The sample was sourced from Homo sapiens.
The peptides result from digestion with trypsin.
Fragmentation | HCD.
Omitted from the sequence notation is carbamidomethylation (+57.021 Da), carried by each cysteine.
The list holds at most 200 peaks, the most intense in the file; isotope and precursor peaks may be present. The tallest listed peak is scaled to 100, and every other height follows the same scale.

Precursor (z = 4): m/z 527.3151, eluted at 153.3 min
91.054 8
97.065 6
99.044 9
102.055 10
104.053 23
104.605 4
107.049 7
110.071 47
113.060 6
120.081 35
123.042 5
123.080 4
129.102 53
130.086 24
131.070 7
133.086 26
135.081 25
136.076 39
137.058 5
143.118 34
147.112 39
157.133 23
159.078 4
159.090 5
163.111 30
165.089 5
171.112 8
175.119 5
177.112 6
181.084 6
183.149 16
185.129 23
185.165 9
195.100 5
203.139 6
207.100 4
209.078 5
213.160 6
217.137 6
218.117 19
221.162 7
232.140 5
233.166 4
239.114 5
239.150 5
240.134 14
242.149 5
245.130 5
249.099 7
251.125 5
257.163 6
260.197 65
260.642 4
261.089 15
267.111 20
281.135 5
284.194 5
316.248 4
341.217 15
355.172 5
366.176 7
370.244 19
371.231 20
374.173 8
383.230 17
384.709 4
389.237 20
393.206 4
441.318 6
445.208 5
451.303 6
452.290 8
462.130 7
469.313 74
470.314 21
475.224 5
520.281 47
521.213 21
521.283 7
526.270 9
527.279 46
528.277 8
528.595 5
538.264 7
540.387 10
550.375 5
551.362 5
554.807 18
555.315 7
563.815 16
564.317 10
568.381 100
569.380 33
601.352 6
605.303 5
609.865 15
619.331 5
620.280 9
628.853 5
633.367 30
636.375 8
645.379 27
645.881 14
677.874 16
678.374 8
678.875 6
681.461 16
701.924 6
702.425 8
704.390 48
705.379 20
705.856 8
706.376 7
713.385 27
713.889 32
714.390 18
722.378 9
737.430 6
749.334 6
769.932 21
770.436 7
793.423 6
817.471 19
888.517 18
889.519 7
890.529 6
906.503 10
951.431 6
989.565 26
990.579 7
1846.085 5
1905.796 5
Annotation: 102.055 imm(E), 104.053 imm(M), 110.071 imm(H), 120.081 b2-H2O++, 129.102 y1-H2O+, 130.086 y1-NH3+, 143.118 internal AV-CO, 147.112 y1+, 157.133 internal LA-CO, 171.112 internal AV, 177.112 b3-NH3++, 185.129 internal LA, 185.165 internal LV-CO, 213.160 internal LV, 217.137 internal LM-CO, 239.114 internal HT, 239.150 b2-H2O+, 240.134 b2-NH3+, 242.149 internal QL, 245.130 internal LM, 257.163 b2+, 260.197 y2+, 260.642 y4++, 261.089 internal ME, 284.194 internal VLA, 341.217 internal QLV, 366.176 internal VEH, 370.244 b3+, 371.231 y3-H2O+, 374.173 internal LME, 389.237 y3+, 441.318 a4+, 445.208 internal ALME, 451.303 b4-H2O+, 452.290 b4-NH3+, 469.313 b4+, 470.314 b4+ isotope, 520.281 y4+, 521.283 y4+ isotope, 540.387 a5+, 550.375 b5-H2O+, 551.362 b5-NH3+, 554.807 y10-H2O++, 563.815 y10++, 564.317 y10++ isotope, 568.381 b5+, 569.380 b5+ isotope, 601.352 b11-NH3++, 609.865 b11++, 619.331 y11-H2O++, 633.367 y5+, 636.375 b12-H2O++, 645.379 b12++, 645.881 b12++ isotope, 677.874 y12++, 678.374 y12++ isotope, 678.875 y12++ 2nd isotope, 681.461 b6+, 701.924 b13++, 702.425 b13++ isotope, 704.390 y6+, 713.385 y13++, 713.889 y13++ isotope, 714.390 y13++ 2nd isotope, 737.430 b14++, 769.932 y14++, 770.436 y14++ isotope, 817.471 y7+, 888.517 y8+, 889.519 y8+ isotope, 890.529 y8+ 2nd isotope, 989.565 y9+
Proposed peptide: KQLVVLAVEHTALALMEIK (very strong, 99%)
Modifications: none; Intensity explained: 70%; Cleavages seen: 16 of 18; Protein: Growth arrest-specific protein 6 (GAS6, Q14393); Location: 550-568; Order not shown by the fragments: K1-Q2, V8-E9